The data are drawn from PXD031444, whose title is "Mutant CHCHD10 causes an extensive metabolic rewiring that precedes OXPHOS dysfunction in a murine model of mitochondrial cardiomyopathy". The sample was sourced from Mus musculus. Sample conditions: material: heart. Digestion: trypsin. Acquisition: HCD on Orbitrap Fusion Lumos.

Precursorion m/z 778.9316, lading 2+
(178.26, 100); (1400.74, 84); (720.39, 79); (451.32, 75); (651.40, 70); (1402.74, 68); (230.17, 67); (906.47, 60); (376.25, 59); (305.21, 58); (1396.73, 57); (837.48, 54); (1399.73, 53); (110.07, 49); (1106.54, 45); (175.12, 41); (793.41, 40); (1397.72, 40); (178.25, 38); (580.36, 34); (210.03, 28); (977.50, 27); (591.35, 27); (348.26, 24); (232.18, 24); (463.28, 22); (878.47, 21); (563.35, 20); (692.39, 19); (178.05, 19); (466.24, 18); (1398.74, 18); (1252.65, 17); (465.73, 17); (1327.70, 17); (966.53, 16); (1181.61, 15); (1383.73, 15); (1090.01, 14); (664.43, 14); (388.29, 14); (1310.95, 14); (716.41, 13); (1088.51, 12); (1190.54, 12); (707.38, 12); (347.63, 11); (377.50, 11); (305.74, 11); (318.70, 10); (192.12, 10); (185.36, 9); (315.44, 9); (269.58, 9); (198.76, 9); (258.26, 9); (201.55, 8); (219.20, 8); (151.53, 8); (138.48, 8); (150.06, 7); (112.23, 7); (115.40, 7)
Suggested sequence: (+304.21)-ASQEWAEK(+304.21) 99%
Molecular formula: C57[13C]14H111N13[15N]4O21
Explained intensity: 41%
Cleavages seen: 7 of 7
Protein: Nuclear mitotic apparatus protein 1 (Numa1, E9Q7G0)
Taxon: Mus musculus
Precursor neutral mass: 1555.849 Da
Order not shown by the fragments: none
Ion assignments:
720.39: b4
451.32: y1
651.40: y3
906.47: b5
376.25: b1
305.21: cleaved tag
837.48: y4
1106.54: b7
580.36: y2
977.50: b6
591.35: b3
348.26: a1
463.28: b2
878.47: a5
563.35: a3
692.39: a4
966.53: y5
1181.61: y7